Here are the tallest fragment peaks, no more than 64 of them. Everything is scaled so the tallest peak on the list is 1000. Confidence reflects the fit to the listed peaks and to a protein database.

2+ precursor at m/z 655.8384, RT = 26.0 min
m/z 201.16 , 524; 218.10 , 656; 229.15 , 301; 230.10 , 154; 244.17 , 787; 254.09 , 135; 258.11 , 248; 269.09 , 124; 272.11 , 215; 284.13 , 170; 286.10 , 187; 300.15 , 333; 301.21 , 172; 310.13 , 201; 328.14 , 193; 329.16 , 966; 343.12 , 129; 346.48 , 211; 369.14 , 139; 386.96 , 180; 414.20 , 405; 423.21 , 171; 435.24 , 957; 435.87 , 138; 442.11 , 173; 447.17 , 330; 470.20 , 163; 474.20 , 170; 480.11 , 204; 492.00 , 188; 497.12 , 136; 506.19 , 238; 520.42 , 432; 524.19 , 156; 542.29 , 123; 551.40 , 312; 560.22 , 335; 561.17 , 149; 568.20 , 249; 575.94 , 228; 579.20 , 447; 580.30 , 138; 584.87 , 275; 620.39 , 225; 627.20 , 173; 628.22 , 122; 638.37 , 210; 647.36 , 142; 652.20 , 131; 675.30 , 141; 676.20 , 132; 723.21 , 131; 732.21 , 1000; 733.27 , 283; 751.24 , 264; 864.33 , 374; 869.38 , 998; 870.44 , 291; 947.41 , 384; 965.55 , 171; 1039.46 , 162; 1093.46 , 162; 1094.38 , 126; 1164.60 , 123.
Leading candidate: AAEGIHGDLTQAK
Chance of being right: 99%
Modified residues: none
Formula: C55H91N17O20
Theoretical neutral mass: 1309.6626 Da
Matched intensity: 58%
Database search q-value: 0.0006
Protein: DEAD-box ATP-dependent RNA helicase CshA (cshA, P96614)
Residues: 267-279
Taxon: Bacillus subtilis
Neutral mass: 1309.662 Da
Specificity: one end was not made by the enzyme
Order taken from the database: T10-Q11
Marked peaks: y2 218.10; a3 244.17; b3-H2O 254.09; b3 272.11; y3-H2O 328.14; b4 329.16; y8++ 435.24; b5 442.11; y4 447.17; y10++ 520.42; y5-H2O 542.29; y5 560.22; b6 579.20; b6 M+1 580.30; y11++ 584.87; y12++ 620.39; y6 675.30; y7 732.21; b8 751.24; b9 864.33; y8 869.38; y8 M+1 870.44; b10-H2O 947.41; y10 1039.46; b11 1093.46; b11 M+1 1094.38; b12 1164.60

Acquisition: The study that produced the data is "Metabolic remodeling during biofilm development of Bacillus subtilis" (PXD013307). The sample originates from Bacillus subtilis subsp. subtilis NCIB 3610 = ATCC 6051 = DSM 10. The digest was prepared with trypsin. Tandem mass spectra were obtained by HCD. Expect fragment mass errors of up to 0.5 m/z.